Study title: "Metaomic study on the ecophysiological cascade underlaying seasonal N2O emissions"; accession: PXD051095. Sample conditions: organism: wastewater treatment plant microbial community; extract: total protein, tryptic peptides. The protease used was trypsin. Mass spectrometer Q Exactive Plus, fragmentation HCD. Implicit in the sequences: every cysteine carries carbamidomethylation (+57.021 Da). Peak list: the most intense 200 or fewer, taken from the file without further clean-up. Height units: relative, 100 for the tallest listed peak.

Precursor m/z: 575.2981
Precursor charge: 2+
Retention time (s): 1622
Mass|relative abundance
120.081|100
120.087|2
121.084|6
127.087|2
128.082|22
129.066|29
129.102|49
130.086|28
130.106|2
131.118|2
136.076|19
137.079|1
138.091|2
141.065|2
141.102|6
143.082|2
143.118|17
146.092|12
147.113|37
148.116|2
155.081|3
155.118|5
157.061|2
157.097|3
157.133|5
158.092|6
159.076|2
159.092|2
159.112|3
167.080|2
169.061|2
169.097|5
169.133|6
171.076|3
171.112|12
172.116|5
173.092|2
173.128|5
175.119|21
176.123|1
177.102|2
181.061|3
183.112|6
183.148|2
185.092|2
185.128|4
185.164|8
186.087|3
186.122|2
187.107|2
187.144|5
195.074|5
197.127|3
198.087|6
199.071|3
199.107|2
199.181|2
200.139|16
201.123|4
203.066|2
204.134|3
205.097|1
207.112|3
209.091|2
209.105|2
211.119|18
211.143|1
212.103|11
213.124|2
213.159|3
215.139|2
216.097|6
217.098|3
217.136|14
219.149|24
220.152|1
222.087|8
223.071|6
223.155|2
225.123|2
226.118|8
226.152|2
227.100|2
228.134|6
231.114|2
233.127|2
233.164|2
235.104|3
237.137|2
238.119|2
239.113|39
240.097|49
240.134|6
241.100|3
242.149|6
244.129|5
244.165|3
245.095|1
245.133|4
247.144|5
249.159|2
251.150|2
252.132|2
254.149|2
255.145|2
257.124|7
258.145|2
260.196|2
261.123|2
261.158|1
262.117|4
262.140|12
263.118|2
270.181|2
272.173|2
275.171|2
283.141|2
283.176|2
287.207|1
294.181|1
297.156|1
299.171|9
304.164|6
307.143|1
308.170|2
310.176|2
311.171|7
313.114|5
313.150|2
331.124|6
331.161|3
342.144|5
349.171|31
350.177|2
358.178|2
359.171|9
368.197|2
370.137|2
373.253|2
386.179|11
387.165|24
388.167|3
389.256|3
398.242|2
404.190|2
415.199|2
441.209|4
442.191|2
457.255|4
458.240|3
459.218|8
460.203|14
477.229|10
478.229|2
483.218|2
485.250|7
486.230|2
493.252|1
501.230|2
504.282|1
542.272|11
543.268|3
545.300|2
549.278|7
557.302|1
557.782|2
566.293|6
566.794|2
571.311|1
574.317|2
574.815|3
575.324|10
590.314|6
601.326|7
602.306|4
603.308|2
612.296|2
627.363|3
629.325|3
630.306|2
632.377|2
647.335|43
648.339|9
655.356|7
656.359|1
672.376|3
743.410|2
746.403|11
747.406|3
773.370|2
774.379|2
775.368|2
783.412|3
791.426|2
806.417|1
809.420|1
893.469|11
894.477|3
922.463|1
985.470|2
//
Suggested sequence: QQFVGLQSDK, probability 99%
PTMs: none | Formula: C50H80N14O17 | Explained intensity: 56% | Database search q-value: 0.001 | Measured neutral mass: 1148.582 Da | Residues whose order the peaks leave open: none
Explained peaks: 147.113 (y1+ +K), 262.140 (y2+ +D), 349.171 (y3+ +S), 477.229 (y4+ +Q), 590.314 (y5+ +L), 647.335 (y6+ +G), 746.403 (y7+ +V), 893.469 (y8+ +F), 257.124 (b2+ +QQ), 404.190 (b3+ +F), 129.102 (y1-H2O+), 130.086 (y1-NH3+), 244.129 (y2-H2O+), 331.161 (y3-H2O+), 459.218 (y4-H2O+), 460.203 (y4-NH3+), 629.325 (y6-H2O+), 630.306 (y6-NH3+), 239.113 (b2-H2O+), 240.097 (b2-NH3+), 386.179 (b3-H2O+), 387.165 (b3-NH3+), 485.250 (b4-H2O+), 486.230 (b4-NH3+), 542.272 (b5-H2O+), 655.356 (b6-H2O+), 783.412 (b7-H2O+), 985.470 (b9-H2O+), 566.293 (prec-H2O++), 143.118 (int(GL-CO)), 157.097 (int(VG)), 171.112 (int(GL)), 198.087 (int(QS-H2O)), 203.066 (int(SD)), 216.097 (int(QS)), 219.149 (int(FV-CO)), 242.149 (int(LQ)), 247.144 (int(FV)), 270.181 (int(VGL)), 299.171 (int(GLQ)), 304.164 (int(FVG)), 313.114 (int(QSD-H2O)), 331.124 (int(QSD)), 398.242 (int(VGLQ)), 120.081 (F immonium), 121.084 (F immonium M+1), 130.106 (y1-H2O+ M+1), 148.116 (y1+ M+1), 220.152 (int(FV-CO) M+1), 241.100 (b2-NH3+ M+1), 350.177 (y3+ M+1), 388.167 (b3-NH3+ M+1), 478.229 (y4+ M+1), 566.794 (prec-H2O++ M+1), 648.339 (y6+ M+1), 656.359 (b6-H2O+ M+1), 747.406 (y7+ M+1), 894.477 (y8+ M+1)